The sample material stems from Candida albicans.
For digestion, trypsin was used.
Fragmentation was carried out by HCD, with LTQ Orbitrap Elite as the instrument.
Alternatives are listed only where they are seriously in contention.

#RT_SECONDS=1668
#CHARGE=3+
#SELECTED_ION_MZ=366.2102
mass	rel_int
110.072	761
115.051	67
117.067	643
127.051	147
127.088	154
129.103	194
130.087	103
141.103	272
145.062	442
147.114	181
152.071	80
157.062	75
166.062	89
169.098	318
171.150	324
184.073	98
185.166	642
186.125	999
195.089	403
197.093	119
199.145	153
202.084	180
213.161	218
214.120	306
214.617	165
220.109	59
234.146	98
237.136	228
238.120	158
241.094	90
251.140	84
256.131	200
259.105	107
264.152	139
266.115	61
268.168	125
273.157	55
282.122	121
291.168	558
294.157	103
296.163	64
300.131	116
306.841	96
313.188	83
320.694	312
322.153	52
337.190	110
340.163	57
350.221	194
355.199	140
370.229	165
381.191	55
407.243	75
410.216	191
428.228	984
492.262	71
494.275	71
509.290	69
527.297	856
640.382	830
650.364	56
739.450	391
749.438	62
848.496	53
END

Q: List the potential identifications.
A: GSNVVIVHGSK - confident, 99%

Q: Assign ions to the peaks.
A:
| m/z | ion |
|---|---|
| 110.072 | imm(H) |
| 117.067 | a2+ |
| 127.051 | b2-H2O+ |
| 129.103 | y1-H2O+ |
| 130.087 | y1-NH3+ |
| 145.062 | b2+ |
| 147.114 | y1+ |
| 171.150 | int(VV-CO) |
| 184.073 | int(SN-H2O) |
| 185.166 | int(VI-CO) |
| 186.125 | int(NV-CO) |
| 195.089 | int(HG) |
| 199.145 | int(VV) |
| 202.084 | int(SN) |
| 213.161 | int(VI) |
| 214.120 | int(NV) |
| 214.617 | y4++ |
| 234.146 | y2+ |
| 237.136 | int(VH) |
| 241.094 | b3-H2O+ |
| 259.105 | b3+ |
| 264.152 | y5++ |
| 273.157 | y3-H2O+ |
| 282.122 | int(HGS) |
| 291.168 | y3+ |
| 294.157 | int(VHG) |
| 313.188 | int(NVV) |
| 320.694 | y6++ |
| 340.163 | b4-H2O+ |
| 350.221 | int(IVH) |
| 370.229 | y7++ |
| 381.191 | int(VHGS) |
| 407.243 | int(IVHG) |
| 410.216 | y4-H2O+ |
| 428.228 | y4+ |
| 509.290 | y5-H2O+ |
| 527.297 | y5+ |
| 640.382 | y6+ |
| 739.450 | y7+ |

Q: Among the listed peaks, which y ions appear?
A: y1, y2, y3, y4, y5, y6 and y7.

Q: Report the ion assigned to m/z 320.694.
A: You are looking at y6++ at m/z 320.694, which corresponds to the last 6 residues (IVHGSK), charge 2+.

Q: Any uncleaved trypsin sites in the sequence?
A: Missed cleavages: none.

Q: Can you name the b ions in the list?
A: b2 and b3.